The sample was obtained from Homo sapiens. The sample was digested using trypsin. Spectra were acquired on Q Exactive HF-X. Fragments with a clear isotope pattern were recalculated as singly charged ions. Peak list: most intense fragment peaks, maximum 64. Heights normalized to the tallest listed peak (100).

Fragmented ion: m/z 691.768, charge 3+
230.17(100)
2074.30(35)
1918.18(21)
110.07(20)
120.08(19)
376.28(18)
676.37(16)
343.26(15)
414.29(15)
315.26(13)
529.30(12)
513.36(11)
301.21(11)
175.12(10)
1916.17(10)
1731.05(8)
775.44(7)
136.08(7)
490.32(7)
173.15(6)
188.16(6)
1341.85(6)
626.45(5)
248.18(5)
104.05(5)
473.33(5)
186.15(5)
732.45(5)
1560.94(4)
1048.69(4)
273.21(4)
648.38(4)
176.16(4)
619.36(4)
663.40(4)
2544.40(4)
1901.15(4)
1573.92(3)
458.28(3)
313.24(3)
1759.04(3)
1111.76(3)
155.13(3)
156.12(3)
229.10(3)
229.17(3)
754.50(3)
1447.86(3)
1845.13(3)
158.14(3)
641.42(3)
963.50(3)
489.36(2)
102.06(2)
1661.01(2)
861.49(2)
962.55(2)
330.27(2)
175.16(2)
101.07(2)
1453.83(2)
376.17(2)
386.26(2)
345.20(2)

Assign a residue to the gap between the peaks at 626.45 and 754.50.
The step is 128.05; glutamine (Q) has residue mass 128.06 and matches it.

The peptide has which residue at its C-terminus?
Lysine (K)

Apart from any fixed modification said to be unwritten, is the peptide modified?
Yes, it carries a TMT 6/10/11-plex tag on the N-terminus, a TMT 6/10/11-plex tag on K6 and a TMT 6/10/11-plex tag on K12.

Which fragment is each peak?
imm(Q) 101.07, imm(E) 102.06, whole tag 230.17, a1 315.26, b1 343.26, y1 376.28, b2 414.29, y2 490.32, b3 513.36, y3 619.36, b4 626.45, y4 732.45, b5 754.50, y5 861.49, y6 962.55, b6 1111.76, b8 1341.85, y8 1447.86, y9 1560.94, y11 1731.05

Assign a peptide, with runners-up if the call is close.
(tmt)-IAVLQK(tmt)TELENK(tmt)
Probability correct: 99%

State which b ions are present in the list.
b1, b2, b3, b4, b5, b6 and b8.

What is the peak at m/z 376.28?
The ion observed at m/z 376.28 is y1. It represents the last residue (K), charge 1+.

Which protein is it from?
Early endosome antigen 1 (EEA1, Q15075), residues 984 to 995.